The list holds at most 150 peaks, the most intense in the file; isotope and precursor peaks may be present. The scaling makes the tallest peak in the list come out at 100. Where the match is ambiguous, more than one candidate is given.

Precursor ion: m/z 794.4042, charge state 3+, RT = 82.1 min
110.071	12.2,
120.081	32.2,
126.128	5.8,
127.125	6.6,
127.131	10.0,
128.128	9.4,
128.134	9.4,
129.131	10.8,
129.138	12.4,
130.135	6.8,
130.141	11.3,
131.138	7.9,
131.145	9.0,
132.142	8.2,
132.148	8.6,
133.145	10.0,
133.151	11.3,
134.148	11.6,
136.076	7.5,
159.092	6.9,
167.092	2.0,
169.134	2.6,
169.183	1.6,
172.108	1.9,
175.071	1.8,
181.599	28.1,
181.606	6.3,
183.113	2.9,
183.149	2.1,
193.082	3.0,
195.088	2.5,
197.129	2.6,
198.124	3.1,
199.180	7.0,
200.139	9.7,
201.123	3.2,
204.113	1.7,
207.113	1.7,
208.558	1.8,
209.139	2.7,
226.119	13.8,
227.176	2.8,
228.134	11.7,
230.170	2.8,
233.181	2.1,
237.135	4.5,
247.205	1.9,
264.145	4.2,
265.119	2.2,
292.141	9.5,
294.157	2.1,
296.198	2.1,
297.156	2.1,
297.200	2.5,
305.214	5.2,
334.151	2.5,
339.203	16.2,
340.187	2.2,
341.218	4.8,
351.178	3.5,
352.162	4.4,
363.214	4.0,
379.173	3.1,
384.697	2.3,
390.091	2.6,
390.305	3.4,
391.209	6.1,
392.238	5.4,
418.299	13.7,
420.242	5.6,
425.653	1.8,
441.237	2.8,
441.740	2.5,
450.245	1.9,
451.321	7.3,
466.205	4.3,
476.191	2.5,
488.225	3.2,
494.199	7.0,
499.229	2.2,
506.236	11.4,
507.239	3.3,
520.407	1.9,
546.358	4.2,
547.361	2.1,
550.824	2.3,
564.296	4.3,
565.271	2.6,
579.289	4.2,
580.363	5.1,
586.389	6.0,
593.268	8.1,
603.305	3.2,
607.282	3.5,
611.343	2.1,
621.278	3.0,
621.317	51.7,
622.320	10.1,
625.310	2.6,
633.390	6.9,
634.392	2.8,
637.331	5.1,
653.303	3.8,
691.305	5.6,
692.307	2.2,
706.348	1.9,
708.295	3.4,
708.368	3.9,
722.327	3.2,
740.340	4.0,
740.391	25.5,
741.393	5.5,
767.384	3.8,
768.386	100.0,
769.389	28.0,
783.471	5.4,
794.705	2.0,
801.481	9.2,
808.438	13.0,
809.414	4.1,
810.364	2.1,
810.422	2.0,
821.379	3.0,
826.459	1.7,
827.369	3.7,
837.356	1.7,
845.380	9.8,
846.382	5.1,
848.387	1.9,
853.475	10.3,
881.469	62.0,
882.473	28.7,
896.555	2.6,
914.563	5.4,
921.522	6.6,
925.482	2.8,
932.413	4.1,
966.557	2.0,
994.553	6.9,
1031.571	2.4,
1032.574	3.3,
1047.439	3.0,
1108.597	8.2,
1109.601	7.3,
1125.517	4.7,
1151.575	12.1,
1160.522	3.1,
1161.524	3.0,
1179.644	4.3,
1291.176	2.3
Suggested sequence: [+304.2071]-DGSGFLINLIDSPGHVDFSS
Match probability: 99%
Modifications: a TMTpro tag on the N-terminus
Formula: C100[13C]7H162N24[15N]2O35
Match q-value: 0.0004
Protein's organism: Mus musculus
Precursor neutral mass: 2380.191 Da
Termini: one end was not made by the enzyme
Order not fixed by the main ion series: G2-S3, P13-G14, H15-F18
Annotated peaks:
- 193.082: y2
- 691.305: y6
- 845.380: y8
- 932.413: y9
- 1047.439: y10
- 1160.522: y11
- 420.242: b1
- 564.296: b3
- 621.317: b4
- 768.386: b5
- 881.469: b6
- 994.553: b7
- 1108.597: b8
- 175.071: y2-H2O
- 827.369: y8-H2O
- 603.305: b4-H2O
- 740.391: a5
- 853.475: a6
- 966.557: a7
- 167.092: GH-CO internal
- 195.088: GH internal
- 199.180: LI-CO internal
- 200.139: IN-CO internal
- 209.139: HV-CO internal
- 227.176: LI internal
- 228.134: IN internal
- 237.135: HV internal
- 292.141: PGH internal
- 294.157: GHV internal
- 341.218: LIN internal
- 352.162: HVD internal
- 379.173: SPGH internal
- 391.209: PGHV internal
- 499.229: HVDF internal
- 506.236: PGHVD internal
- 653.303: PGHVDF internal
- 110.071: immonium H
- 120.081: immonium F
- 305.214: intact tag
- 126.128: reporter
- 127.125: reporter
- 127.131: reporter
- 128.128: reporter
- 128.134: reporter
- 129.131: reporter
- 129.138: reporter
- 130.135: reporter
- 130.141: reporter
- 131.138: reporter
- 131.145: reporter
- 132.142: reporter
- 132.148: reporter
- 133.145: reporter
- 133.151: reporter
- 134.148: reporter
- 507.239: PGHVD internal 13C
- 622.320: b4 13C
- 692.307: y6 13C
- 741.393: a5 13C
- 769.389: b5 13C
- 846.382: y8 13C
- 882.473: b6 13C
- 1109.601: b8 13C
- 1161.524: y11 13C

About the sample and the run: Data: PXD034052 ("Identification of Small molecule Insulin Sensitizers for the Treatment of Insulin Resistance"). Species of origin: Mus musculus. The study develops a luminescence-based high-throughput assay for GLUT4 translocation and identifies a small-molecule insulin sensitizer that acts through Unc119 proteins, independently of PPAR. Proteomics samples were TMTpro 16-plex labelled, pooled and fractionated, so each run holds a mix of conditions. Sample details: multiplex: pooled TMTpro-16plex channels of mixed experimental conditions. Protease used: trypsin. Fragmentation was carried out by HCD, with Orbitrap Eclipse as the instrument.